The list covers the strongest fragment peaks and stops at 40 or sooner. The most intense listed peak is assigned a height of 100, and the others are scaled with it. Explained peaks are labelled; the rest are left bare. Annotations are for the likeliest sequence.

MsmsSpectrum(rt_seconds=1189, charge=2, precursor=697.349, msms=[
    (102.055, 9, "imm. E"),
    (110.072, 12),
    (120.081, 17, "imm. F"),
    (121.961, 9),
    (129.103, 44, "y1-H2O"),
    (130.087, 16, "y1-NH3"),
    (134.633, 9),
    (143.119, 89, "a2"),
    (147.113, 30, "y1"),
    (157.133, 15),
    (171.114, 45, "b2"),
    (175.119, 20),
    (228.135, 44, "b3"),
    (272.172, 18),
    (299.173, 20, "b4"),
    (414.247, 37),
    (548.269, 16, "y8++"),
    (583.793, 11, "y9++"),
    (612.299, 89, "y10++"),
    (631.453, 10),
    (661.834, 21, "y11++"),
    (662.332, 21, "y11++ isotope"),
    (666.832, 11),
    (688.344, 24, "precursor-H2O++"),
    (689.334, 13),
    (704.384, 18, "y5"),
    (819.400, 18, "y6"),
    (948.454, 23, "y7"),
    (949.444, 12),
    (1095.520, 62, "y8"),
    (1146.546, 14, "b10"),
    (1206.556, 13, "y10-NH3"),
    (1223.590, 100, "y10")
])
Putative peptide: AVGAFEDRWNTK
Assignment confidence: 99%
Monoisotopic mass: 1392.6786 Da
Explained intensity: 82%
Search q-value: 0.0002
From protein: Glycosyl transferase (C3Y92_03645, A0A4P6HIX8)
Protein positions: 171-182
Observed mass: 1392.683 Da

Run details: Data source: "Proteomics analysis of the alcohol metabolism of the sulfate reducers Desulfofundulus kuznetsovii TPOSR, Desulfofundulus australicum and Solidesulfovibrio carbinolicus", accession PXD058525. Experimental condition: material: cells; genotype: wild type; treatment: electron donor: ethanol; dose: 20 mM; medium: sulfate basal medium with cobalt and vitamin B12; time: mid-exponential phase. The peptides result from digestion with trypsin. The instrument was Orbitrap Exploris 480, and the fragmentation method was HCD.